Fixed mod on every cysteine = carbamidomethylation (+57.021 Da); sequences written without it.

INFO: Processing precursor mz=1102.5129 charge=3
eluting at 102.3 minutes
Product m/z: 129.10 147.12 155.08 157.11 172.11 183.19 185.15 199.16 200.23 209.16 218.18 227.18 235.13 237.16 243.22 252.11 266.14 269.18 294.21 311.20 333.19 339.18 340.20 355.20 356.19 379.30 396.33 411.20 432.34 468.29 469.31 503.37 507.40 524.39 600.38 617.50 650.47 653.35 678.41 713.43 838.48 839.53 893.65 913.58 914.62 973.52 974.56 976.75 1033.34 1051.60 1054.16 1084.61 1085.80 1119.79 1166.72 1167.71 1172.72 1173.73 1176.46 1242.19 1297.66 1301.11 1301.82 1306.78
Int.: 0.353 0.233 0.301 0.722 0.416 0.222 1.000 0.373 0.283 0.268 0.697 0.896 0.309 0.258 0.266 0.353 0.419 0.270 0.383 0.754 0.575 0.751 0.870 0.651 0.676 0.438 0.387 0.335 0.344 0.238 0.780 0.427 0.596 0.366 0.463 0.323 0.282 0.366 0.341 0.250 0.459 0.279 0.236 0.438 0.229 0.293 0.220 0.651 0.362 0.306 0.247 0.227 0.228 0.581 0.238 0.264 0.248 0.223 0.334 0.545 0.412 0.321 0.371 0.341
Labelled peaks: 147.12 y1 | 218.18 y2 | 333.19 y3 | 432.34 y4 | 503.37 y5 | 650.47 y6 | 838.48 y8 | 1051.60 y10 | 1166.72 y11 | 1297.66 y12 | 976.75 y17^2 | 1119.79 y20^2 | 172.11 b2 | 269.18 b3 | 356.19 b4 | 129.10 y1-H2O | 252.11 b3-NH3 or y5^2 | 839.53 y8 iso1
Top hit: GNPSPELEMIANTPHAYWMDNVSTFAVDAK (99%)
Mods: none
Chemical formula: C146H217N37O47S2
Monoisotopic mass: 3304.5169 Da
Error: -0.0 ppm
Share of listed intensity explained: 29%
Backbone bonds with an ion: 15 of 29
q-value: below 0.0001
Measured neutral mass: 3304.517 Da

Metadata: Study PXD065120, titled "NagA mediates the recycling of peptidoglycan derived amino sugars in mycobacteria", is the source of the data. Species sampled: Mycolicibacterium smegmatis. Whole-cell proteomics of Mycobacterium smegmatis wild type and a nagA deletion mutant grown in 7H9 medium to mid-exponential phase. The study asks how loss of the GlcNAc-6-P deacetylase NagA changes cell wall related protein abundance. Experimental condition: material: whole cells; medium: Middlebrook 7H9; time: mid-exponential phase (OD600 0.8); genotype: wild type. The protein sample was treated with trypsin for digestion. Note that the instrument was Orbitrap Fusion. The fragment scans are low resolution (about ±0.5 m/z).